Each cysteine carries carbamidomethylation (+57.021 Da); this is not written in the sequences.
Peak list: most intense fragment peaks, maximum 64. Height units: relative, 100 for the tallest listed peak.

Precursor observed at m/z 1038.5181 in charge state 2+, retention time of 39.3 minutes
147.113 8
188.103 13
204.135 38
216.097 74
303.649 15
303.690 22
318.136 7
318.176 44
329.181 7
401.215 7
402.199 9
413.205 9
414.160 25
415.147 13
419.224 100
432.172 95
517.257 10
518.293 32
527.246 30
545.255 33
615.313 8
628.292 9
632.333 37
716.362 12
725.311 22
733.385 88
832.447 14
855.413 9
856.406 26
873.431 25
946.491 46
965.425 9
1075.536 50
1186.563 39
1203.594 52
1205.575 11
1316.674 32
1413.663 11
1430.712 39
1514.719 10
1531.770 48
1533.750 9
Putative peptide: NTTDITNLQENVTNVTNGK
Estimated confidence: 99%
Modifications: none
Formula: C84H142N26O35
Matched intensity: 89%
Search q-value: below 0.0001
Observed mass: 2075.022 Da
Order taken from the database: N1-T2, T3-D4
Ions assigned: [(419.224, "y4"), (432.172, "b4"), (733.385, "y7"), (216.097, "b2"), (1203.594, "y11"), (1075.536, "y10"), (1531.770, "y14"), (946.491, "y9"), (318.176, "y3"), (1430.712, "y13"), (1186.563, "y11-NH3"), (204.135, "y2"), (632.333, "y6"), (545.255, "b5"), (518.293, "y5"), (1316.674, "y12"), (527.246, "b5-H2O"), (856.406, "b8-NH3"), (414.160, "b4-H2O"), (873.431, "b8"), (832.447, "y8"), (415.147, "b4-NH3"), (188.103, "a2"), (716.362, "y7-NH3"), (517.257, "a5"), (628.292, "b6-H2O"), (855.413, "b8-H2O"), (402.199, "y4-NH3"), (615.313, "y6-NH3"), (147.113, "y1"), (401.215, "y4-H2O"), (329.181, "internal-ITN")]

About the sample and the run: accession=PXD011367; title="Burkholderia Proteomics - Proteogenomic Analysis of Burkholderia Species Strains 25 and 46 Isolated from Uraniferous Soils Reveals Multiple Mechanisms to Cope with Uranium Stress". The sample was prepared from Burkholderia sp. H5.7(2011). Experimental condition: strain: SRS-46; genome: SAMN08567954; material: cells; treatment: uranyl nitrate; dose: 1000 µM uranium; time: 1 day; medium: 4 M medium with 0.04% yeast extract. enzyme=trypsin. Data were collected on Q Exactive.